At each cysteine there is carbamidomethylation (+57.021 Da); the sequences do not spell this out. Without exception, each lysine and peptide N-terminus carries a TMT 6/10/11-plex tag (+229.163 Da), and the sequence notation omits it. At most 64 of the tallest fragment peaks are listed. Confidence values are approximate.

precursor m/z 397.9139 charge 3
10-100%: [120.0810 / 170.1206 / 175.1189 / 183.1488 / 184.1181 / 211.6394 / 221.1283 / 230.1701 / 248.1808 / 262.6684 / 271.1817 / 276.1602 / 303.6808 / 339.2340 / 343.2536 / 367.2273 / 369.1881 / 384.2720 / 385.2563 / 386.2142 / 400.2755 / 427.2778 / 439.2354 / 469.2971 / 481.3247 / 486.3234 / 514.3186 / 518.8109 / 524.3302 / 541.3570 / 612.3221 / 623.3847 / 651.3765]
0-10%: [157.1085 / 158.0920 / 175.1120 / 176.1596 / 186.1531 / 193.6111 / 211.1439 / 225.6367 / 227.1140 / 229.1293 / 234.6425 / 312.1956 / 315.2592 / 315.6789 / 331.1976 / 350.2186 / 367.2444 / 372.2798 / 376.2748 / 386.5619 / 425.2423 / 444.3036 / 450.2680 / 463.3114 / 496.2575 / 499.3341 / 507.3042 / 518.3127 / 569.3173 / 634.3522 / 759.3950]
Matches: {"LGNHPIRR": "98%"}
Mods: only the fixed ones; Precursor mass error: -0.0 ppm; Share of listed intensity explained: 56%; Cleavages seen: 6 of 7; Precursor neutral mass: 1190.720 Da; Stretches of unproven order: I6-R7
Identified fragments:
y1	175.1189
y3	444.3036
y4	541.3570
y4^2+	271.1817
y7^2+	425.2423
b1	343.2536
b2	400.2755
b3	514.3186
b4	651.3765
y1-H2O	157.1085
y1-NH3	158.0920
y3-NH3	427.2778
y4-NH3	524.3302
y4-NH3^2+	262.6684
y5-NH3^2+	331.1976
b4-NH3	634.3522
a1	315.2592
a2	372.2798
a3	486.3234
a4	623.3847
PI-CO internal	183.1488
PI internal	211.1439
PIR internal	367.2444
whole tag	230.1701

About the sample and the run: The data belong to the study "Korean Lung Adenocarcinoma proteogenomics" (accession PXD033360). The sample was prepared from Homo sapiens. Proteins were digested with trypsin. Instrument: Q Exactive (fragmentation by HCD).